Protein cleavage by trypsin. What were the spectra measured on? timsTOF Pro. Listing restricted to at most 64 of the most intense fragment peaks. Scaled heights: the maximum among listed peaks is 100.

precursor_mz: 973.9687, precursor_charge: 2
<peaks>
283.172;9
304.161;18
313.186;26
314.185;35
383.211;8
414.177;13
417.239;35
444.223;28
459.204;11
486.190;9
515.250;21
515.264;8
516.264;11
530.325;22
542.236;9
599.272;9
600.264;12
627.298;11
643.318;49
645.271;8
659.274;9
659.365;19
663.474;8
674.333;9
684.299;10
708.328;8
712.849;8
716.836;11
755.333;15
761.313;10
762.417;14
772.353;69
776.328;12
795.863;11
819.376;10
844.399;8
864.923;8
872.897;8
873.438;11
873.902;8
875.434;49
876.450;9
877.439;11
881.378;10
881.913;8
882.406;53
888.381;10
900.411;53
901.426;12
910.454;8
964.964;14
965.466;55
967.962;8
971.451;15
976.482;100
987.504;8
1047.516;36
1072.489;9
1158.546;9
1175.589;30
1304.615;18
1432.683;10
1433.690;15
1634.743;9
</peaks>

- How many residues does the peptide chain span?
  Peptide length = 17 residues.

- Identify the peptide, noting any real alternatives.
  * AIQMAQEQATDTEILER, probability 99%

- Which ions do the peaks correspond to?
  y2 (304.161), b3 (313.186), y3 (417.239), b4 (444.223), internal DTEI (459.204), b5 (515.264), y4 (530.325), b6 (643.318), y5 (659.365), y12-NH3++ (708.328), y12++ (716.836), b7-NH3 (755.333), b7 (772.353), y15-H2O++ (872.897), y7 (875.434), y15++ (881.913), b8-H2O (882.406), b8 (900.411), parent-H2O++ (964.964), parent-NH3++ (965.466), b9 (971.451), y8 (976.482), y9 (1047.516), b10 (1072.489), y10-NH3 (1158.546), y10 (1175.589), y11 (1304.615), y12 (1432.683), y12 isotope (1433.690), y14 (1634.743)

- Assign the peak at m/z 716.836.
  Assignment for m/z 716.836: y12++, i.e. the last 12 residues (QEQATDTEILER), charge 2+.

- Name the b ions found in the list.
  b3, b4, b5, b6, b7, b8, b9 and b10.

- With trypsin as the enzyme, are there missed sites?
  None.

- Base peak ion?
  It is y8 at m/z 976.482: the last 8 residues (TDTEILER), charge 1+.